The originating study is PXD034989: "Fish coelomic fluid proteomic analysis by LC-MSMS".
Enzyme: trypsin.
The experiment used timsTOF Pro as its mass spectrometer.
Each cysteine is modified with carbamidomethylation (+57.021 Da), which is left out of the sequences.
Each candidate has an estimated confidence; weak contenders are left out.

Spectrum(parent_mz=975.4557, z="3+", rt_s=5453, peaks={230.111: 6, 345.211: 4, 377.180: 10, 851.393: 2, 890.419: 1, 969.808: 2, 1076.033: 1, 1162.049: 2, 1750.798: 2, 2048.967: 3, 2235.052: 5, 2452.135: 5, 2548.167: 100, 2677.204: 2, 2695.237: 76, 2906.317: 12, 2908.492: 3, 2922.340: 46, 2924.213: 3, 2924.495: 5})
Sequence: TQFPESWLWEEIDLCDKCEIPTK
Estimated confidence: 0.90
Close rivals: none found
Mods: only the fixed ones
Elemental formula: C131H194N30O42S2
Precursor mass error: +1.5 ppm
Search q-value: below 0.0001
Stretches of unproven order: T1-Q2, P4-S6, L8-I20, T22-K23
Peak identities:
* 230.111 = b(2)
* 345.211 = y(3)
* 377.180 = b(3)
* 2048.967 = y(16)
* 2235.052 = y(17)
* 2548.167 = y(20)
* 2677.204 = b(21)
* 2695.237 = y(21)